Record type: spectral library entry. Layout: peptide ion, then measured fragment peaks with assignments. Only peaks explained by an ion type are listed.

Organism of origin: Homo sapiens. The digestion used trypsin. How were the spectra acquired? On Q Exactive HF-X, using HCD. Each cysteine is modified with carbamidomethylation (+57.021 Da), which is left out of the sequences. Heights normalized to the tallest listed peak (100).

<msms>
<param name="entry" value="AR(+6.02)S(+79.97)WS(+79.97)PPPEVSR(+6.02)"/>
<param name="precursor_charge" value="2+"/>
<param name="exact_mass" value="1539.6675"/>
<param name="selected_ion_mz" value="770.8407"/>
<moz>1042.538 856.464 787.442 721.853 690.391 672.367 656.264 576.314 489.267 367.239 303.188 234.166 217.138</moz>
<relInt>5 7 100 65 6 8 48 11 9 7 4 6 5</relInt>
<annotation>"y9-H3PO4" "y8-H3PO4" "y7" "p-H3PO4^2" "y6" "y6-H2O" "b5-H3PO4" "y5-NH3" "b4-H3PO4" "y3" "b3-H3PO4" "b2" "b2-NH3"</annotation>
</msms>
ID confidence: 99%

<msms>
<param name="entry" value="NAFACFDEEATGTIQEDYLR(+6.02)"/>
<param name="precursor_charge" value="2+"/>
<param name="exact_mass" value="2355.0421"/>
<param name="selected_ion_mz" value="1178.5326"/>
<moz>2023.901 1952.855 1792.819 1645.770 1530.742 1401.694 1272.652 1201.611 1100.567 1043.545 942.503 829.413 701.356 572.314 547.202 457.288 404.195 379.143 333.157</moz>
<relInt>31 31 59 75 54 60 82 83 100 21 36 40 27 23 26 44 26 25 76</relInt>
<annotation>"y17" "y16" "y15" "y14" "y13" "y12" "y11" "y10" "y9" "y8" "y7" "y6" "y5" "y4" "b5-NH3" "y3" "b4" "int(FAC)" "b3"</annotation>
</msms>
ID confidence: 99%

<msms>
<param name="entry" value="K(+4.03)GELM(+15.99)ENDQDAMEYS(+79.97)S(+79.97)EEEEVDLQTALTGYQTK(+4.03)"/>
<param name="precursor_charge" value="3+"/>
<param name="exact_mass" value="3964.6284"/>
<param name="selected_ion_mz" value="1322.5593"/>
<moz>1699.874 1674.705 1656.694 1570.833 1511.636 1494.599 1493.630 1447.627 1441.787 1382.590 1365.566 1342.721 1324.716 1318.591 1263.484 1251.553 1227.694 1180.514 1114.605 1097.583 1096.598 1065.484 986.549 937.426 885.500 822.403 814.462 708.360 701.379 600.331 579.315 543.309 450.202 432.277 380.246 363.217 362.237 252.186</moz>
<relInt>13 31 7 23 52 10 8 11 39 48 8 100 9 10 7 32 41 22 58 24 9 18 88 16 50 8 61 8 83 68 8 17 7 7 19 13 12 15</relInt>
<annotation>"y15" "b14" "b14-H2O" "y14" "b13" "b13-NH3" "b13-H2O" "b13-CH4SO" "y13" "b12" "b12-NH3" "y12" "y12-H2O" "b12-CH4SO" "b21-H3PO4^2" "b11" "y11" "b10" "y10" "y10-NH3" "y10-H2O" "b9" "y9" "b8" "y8" "b7" "y7" "b6" "y6" "y5" "b5" "y4" "int(TGYQ)" "b4" "y3" "y3-NH3" "y3-H2O" "y2"</annotation>
</msms>
ID confidence: 90%

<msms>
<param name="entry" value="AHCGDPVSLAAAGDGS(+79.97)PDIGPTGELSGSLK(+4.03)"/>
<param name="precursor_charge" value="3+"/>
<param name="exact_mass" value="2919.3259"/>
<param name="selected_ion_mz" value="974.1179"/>
<moz>1814.919 1770.801 1743.876 1672.845 1500.790 1448.629 1379.610 1374.747 1322.583 1277.696 1207.558 1162.666 1150.533 1079.498 1049.580 1031.570 1008.459 992.559 937.422 919.409 909.427 872.439 836.927 830.860 824.337 806.328 794.461 750.900 737.306 709.308 687.875 608.392 541.183 540.250 504.733 496.785 495.310 493.171 469.215 460.209 412.671 408.276 403.668 369.133 213.088 209.104</moz>
<relInt>3 4 4 9 8 20 4 20 11 6 7 16 28 25 100 6 28 33 23 8 5 4 4 6 12 11 10 7 21 3 16 10 26 8 15 6 13 3 8 11 3 8 3 5 11 16</relInt>
<annotation>"y20-H3PO4" "y18" "y19-H3PO4" "y18-H3PO4" "y16-H3PO4" "b16-H3PO4" "b15" "y14" "b14" "y13" "b13" "y12" "b12" "b11" "y11" "y11-H2O" "b10" "y10" "b9" "b9-H2O" "a9" "y19-H3PO4^2" "y18-H3PO4^2" "b18-H3PO4^2" "b8" "b8-H2O" "y8" "y16-H3PO4^2" "b7" "a7" "y14^2" "y6" "b5" "b11^2" "b10^2" "y10^2" "y5" "int(S(+79.97)PDI)" "b9^2" "b9-H2O^2" "b8^2" "y4" "b8-H2O^2" "b3" "int(DP)" "b2"</annotation>
</msms>
ID confidence: 99%